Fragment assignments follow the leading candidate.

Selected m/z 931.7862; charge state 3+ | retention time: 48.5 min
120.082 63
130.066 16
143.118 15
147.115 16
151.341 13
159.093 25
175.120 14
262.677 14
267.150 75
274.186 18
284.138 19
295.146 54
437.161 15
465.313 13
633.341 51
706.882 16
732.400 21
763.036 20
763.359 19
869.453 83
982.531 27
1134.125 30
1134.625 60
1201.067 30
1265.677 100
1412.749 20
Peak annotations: 175.120 is y1 | 274.186 is y2 | 732.400 is y6 | 869.453 is y7 | 982.531 is y8 | 1265.677 is y10 | 633.341 is y10 2+ | 1412.749 is y11 | 706.882 is y11 2+ | 295.146 is b2 | 267.150 is a2 | 120.082 is immonium F | 159.093 is immonium W
Top candidate: FFVGGPM[Oxidation]GSGNQWFPWIHLTDEVR, probability 90%
Calculated monoisotopic mass: 2792.3169 Da | Mass error: +7.1 ppm | Matched intensity: 67% | Bond coverage: 8 of 23 | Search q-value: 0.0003 | Protein: TIGR01777 family protein (C3Y92_11200, A0A4P6HMA8) | Order taken from the database: V3-W13, P15-W16, L19-E22

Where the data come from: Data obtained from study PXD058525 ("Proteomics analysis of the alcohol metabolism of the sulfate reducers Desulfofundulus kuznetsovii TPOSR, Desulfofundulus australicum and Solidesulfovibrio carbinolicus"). Sample details: material: cells; genotype: wild type; treatment: electron donor: methanol; dose: 20 mM; medium: sulfate basal medium with cobalt and vitamin B12; time: mid-exponential phase. For digestion, trypsin was used. Recorded with HCD fragmentation (instrument: Orbitrap Exploris 480).